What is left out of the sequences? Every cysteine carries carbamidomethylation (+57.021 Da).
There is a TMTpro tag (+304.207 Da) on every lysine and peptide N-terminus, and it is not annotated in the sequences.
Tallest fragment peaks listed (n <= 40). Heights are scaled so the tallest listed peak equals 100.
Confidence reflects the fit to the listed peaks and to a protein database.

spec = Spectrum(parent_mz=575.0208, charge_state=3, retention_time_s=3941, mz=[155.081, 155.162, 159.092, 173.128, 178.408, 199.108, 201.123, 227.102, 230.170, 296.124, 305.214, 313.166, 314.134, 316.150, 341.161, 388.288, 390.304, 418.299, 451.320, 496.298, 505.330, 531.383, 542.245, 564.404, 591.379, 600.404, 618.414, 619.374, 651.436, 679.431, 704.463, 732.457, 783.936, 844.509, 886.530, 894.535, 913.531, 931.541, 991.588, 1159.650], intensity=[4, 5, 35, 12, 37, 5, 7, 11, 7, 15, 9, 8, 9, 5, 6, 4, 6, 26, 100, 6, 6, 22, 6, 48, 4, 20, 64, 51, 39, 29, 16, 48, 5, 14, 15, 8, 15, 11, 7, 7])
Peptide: LSNLPGWSLK - secure
PTMs: only the fixed ones
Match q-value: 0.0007
Protein match: Integrator complex subunit 9 (INTS9, Q9NV88)
Location: 49-58
Taxon: Homo sapiens
Neutral mass: 1722.041 Da
Stretches of unproven order: none
Fragment assignments:
155.081  internal PG
159.092  imm W
173.128  internal SL-CO
201.123  internal SL
305.214  whole tag
341.161  internal PGW
390.304  a1
418.299  b1
451.320  y1
496.298  y6^2
505.330  b2
564.404  y2
591.379  a3
619.374  b3
651.436  y3
704.463  a4
732.457  b4
886.530  b6
894.535  y5
991.588  y6
1159.650  b8

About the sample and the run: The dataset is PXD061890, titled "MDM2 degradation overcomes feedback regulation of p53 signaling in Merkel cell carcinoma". Species: Homo sapiens. The proteins were cleaved with trypsin. The measurements used Orbitrap Fusion Lumos as the mass spectrometer and HCD for fragmentation.